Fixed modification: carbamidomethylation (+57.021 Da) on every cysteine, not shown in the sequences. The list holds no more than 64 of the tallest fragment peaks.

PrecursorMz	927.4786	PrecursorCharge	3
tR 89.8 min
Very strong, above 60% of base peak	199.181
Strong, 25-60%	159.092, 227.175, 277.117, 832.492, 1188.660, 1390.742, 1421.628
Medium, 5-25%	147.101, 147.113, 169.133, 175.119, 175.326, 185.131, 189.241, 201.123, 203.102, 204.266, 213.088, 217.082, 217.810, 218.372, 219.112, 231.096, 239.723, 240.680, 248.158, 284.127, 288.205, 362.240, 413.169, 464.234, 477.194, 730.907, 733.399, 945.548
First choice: LLETEAFEENTITTGWLDELISKK
Match probability: 0.90
Other candidates: none in contention
PTMs: none
Formula: C125H198N28O43
Matched intensity: 56%
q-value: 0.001
Residues the ladder does not order: E3-I12, G15-W16, L17-I21, S22-K23
Fragment assignments: y1+ +K 147.11, y3+ +SK 362.24, y8+ 945.55, y10+ +GW 1188.66, y12+ +TT 1390.74, b2+ +LL 227.18, a2+ 199.18, int(IS) 201.12, int(TT) 203.10, int(ET-H2O) 213.09, int(AF) 219.11, int(ET) 231.10, int(FE) 277.12, int(EAFE) 477.19, immonium W 159.09

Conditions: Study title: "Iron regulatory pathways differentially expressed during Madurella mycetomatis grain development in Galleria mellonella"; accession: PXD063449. Organism(s): Madurella mycetomatis. Sample details: strain: MM55; material: mycelia; treatment: iron limitation; time: 7 days; medium: iron-deplete yeast nitrogen base with glucose and glutamine, pH 6.5; extract: SDS lysate, FASP tryptic digest. Proteins were subjected to digestion with trypsin. Spectra were acquired by HCD fragmentation; the instrument was Q Exactive.